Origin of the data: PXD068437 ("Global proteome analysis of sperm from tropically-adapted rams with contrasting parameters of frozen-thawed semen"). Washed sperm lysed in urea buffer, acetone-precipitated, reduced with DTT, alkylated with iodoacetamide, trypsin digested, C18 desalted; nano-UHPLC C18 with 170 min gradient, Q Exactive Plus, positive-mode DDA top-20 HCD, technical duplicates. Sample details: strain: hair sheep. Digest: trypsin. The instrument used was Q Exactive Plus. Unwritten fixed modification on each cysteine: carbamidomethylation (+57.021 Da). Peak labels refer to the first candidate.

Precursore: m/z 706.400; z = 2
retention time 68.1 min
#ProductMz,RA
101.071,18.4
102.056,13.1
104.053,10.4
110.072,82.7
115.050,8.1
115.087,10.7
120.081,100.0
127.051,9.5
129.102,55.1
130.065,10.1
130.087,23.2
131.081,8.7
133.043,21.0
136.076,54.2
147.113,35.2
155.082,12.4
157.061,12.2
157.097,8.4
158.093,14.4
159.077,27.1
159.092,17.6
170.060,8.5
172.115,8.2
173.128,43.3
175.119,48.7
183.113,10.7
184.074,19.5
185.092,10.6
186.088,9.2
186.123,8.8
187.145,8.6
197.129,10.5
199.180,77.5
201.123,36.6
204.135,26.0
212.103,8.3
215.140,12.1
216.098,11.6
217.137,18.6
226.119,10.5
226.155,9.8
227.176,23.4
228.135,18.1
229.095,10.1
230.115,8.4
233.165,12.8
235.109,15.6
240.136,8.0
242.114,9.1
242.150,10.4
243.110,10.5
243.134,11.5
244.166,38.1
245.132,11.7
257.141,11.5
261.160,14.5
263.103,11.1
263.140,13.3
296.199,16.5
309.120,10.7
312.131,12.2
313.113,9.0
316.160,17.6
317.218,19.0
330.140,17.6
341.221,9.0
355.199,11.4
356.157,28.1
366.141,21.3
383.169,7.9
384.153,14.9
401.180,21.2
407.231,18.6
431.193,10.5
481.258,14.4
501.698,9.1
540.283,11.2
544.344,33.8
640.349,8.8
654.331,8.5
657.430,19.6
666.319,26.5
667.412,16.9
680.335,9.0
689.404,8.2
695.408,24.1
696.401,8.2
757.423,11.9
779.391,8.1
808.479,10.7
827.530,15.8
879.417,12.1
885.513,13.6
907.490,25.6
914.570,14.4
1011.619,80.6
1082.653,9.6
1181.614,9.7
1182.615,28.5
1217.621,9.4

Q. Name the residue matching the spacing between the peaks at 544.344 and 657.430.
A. The gap equals 113.086 and corresponds to leucine or isoleucine (L/I), which has a residue mass of 113.084.

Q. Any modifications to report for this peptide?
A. No, none to report.

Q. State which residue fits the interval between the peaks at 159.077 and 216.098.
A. Gap: 57.021 | Match: glycine (G) | Residue mass: 57.021

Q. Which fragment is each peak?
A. 129.102 = y1-H2O, 130.087 = y1-NH3, 131.081 = a2, 147.113 = y1, 159.077 = b2, 186.123 = y2-H2O, 204.135 = y2, 216.098 = b3, 228.135 = int(LGG), 229.095 = int(GGN), 242.114 = int(PSG), 243.110 = int(GNA), 312.131 = b4-H2O, 313.113 = b4-NH3, 317.218 = y3, 330.140 = b4, 341.221 = int(GLLG), 355.199 = int(PSGL), 383.169 = b5-H2O, 384.153 = b5-NH3, 401.180 = b5, 544.344 = y6, 657.430 = y7, 827.530 = y9, 914.570 = y10, 1011.619 = y11, 1082.653 = y12

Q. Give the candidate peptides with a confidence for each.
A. TGGNAPSGLLGGLLGK
Confidence in the match: very high, 99%

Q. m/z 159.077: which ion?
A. The peak at m/z 159.077 belongs to b2, i.e. the first 2 residues (TG), charge 1+.

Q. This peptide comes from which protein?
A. BPI fold-containing family A member 1 (JEQ12_004560, A0A836CWP6), residues 79 to 94 (shared; other genes: 1).

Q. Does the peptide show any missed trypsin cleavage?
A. None.

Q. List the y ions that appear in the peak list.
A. y1, y2, y3, y6, y7, y9, y10, y11 and y12.